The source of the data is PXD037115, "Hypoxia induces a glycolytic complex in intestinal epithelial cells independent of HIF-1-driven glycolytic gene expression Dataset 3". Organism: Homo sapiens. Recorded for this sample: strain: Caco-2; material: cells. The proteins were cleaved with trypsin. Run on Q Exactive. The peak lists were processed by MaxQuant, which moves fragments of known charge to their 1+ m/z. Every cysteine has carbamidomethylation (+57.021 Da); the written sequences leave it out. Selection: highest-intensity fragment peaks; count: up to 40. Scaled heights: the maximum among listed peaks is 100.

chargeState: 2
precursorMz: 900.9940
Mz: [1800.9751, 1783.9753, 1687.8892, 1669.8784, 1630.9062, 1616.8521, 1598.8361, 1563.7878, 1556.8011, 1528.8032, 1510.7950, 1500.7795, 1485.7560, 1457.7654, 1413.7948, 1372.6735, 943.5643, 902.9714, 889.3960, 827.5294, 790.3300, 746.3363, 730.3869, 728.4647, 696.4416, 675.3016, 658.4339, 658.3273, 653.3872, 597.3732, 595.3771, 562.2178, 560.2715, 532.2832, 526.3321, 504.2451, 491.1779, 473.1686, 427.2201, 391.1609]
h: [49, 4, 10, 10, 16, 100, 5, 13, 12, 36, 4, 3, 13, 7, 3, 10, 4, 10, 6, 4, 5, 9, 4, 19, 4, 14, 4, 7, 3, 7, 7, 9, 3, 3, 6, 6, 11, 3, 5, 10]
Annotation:
- 1616.8521: y15
- 1800.9751: precursor
- 1528.8032: a15
- 728.4647: y7
- 675.3016: b6
- 1556.8011: b15
- 491.1779: int PDYD
- 1669.8784: b16
- 1687.8892: y16
- 746.3363: b7
- 562.2178: int PDYDA
- 1598.8361: y15-H2O
- 827.5294: y8
- 560.2715: b5
ID: LAPDYDALDVANKIGII (prob. 0.99)
Modified residues: none | Calculated monoisotopic mass: 1799.9669 Da | Mass error: +3.6 ppm | From protein: Large ribosomal subunit protein uL23 (RPL23A, P62750) | Organism: Homo sapiens | Observed mass: 1799.973 Da | Order not shown by the fragments: P3-Y5, L8-D9, A11-G15